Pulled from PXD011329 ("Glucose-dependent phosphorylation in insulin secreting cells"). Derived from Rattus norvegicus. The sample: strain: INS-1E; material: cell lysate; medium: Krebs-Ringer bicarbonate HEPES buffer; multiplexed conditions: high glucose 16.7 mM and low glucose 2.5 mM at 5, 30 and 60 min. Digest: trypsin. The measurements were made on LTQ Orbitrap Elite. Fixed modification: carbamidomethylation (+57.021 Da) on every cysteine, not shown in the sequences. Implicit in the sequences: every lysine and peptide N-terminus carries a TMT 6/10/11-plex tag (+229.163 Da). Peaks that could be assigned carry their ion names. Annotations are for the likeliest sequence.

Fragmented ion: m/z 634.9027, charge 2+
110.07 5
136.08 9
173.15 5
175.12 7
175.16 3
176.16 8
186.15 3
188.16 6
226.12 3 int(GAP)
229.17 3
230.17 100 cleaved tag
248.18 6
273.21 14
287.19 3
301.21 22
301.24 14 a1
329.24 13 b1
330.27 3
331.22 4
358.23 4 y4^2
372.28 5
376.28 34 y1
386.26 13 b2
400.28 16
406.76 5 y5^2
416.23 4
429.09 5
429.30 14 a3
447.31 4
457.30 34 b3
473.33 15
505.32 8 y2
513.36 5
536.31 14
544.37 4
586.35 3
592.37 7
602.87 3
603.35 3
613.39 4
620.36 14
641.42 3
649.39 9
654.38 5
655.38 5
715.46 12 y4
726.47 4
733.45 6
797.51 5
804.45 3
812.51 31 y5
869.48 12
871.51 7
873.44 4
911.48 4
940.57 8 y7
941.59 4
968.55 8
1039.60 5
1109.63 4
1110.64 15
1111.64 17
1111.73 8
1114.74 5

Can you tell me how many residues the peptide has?
Its length is 8 residues.

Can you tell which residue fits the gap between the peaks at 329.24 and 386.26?
Spacing 57.02 -> glycine (G), residue mass 57.02.

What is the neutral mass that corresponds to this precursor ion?
It comes to 1267.791 Da, via (m/z − 1.00728) × 2.

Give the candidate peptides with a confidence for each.
- VGAPPLEK: 99%

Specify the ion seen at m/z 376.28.
What appears at m/z 376.28 is y1, namely the last residue (K), charge 1+.

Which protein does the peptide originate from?
Trifunctional enzyme subunit beta, mitochondrial (Hadhb, Q60587), residues 410 to 417.